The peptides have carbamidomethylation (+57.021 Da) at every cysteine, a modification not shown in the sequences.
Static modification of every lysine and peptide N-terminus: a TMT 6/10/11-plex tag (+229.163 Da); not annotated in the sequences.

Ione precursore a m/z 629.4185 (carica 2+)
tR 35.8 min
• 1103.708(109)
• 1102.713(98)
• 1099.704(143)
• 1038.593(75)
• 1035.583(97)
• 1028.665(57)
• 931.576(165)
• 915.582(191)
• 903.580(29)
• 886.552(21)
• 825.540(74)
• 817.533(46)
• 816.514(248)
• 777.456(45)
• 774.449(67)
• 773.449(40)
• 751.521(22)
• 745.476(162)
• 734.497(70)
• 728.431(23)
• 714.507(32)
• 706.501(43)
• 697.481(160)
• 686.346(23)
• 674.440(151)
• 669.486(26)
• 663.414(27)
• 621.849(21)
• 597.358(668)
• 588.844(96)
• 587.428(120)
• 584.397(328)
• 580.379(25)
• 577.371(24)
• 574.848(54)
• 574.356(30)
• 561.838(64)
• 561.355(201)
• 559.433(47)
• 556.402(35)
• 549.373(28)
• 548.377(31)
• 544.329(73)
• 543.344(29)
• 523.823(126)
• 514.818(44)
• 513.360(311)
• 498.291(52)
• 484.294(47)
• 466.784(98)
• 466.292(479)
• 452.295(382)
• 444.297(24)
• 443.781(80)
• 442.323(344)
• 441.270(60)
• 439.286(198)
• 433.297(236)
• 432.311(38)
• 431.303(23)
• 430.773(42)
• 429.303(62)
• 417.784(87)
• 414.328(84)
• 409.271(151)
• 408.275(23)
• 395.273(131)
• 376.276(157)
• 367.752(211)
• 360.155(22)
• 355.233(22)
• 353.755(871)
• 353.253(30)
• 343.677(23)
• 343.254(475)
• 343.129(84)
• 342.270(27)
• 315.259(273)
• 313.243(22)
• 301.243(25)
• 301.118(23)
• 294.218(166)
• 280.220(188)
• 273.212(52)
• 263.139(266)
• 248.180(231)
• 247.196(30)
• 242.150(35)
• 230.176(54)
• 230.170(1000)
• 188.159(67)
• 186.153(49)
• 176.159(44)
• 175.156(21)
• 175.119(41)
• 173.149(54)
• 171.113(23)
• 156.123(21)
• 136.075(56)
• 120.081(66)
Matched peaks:
ion	m/z
intact tag	230.170
internal VAA	242.150
a1	315.259
b1	343.254
internal VAAL	355.233
y1	376.276
a2	414.328
y2	433.297
b2	442.323
b3	513.360
y3-H2O	543.344
y3-NH3	544.329
a4	556.402
y3	561.355
b4	584.397
a5	669.486
y4	674.440
b5	697.481
y5	745.476
y6	816.514
b6	825.540
y7	915.582
Sequences that fit:
  LVAALQGK	near certain
Error: +0.2 ppm
Explained intensity: 39%
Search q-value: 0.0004
Protein match: E3 ubiquitin-protein ligase HERC2 (Herc2, A0A0G2JUC9)
Position in protein: 4296-4303
Neutral mass: 1256.822 Da

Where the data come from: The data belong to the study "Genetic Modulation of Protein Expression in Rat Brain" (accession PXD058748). Sample species: Rattus norvegicus. The sample: material: whole brain. Protein digestion was performed with trypsin. Spectra were acquired by HCD fragmentation; the instrument was Orbitrap Fusion.